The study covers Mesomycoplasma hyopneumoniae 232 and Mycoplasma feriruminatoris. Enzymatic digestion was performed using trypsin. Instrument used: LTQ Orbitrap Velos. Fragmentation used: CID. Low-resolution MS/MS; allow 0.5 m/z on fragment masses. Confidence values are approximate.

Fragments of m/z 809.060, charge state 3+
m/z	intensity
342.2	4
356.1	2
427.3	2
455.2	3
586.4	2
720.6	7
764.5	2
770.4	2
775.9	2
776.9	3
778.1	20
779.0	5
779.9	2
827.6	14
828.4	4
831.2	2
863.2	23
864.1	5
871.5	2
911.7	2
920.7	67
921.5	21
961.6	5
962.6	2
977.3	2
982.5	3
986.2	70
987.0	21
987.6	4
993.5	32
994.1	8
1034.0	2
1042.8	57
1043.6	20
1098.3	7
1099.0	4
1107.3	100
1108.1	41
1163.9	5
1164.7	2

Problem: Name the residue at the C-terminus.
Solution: Residue: lysine (K).

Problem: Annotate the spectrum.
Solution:
mz,ion
961.6,y(8)
720.6,y(12)^2+
778.1,y(13)^2+ +D
827.6,y(14)^2+ +V
863.2,y(15)^2+ +A
920.7,y(16)^2+ +D
986.2,y(17)^2+ +M
1042.8,y(18)^2+ +L
1107.3,y(19)^2+ +E
342.2,b(3) +VLE
455.2,b(4) +L
871.5,b(8)
962.6,y(8) iso1

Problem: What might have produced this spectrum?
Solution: VLELMDAVDSYIDSPVREMDK (prob. 99%)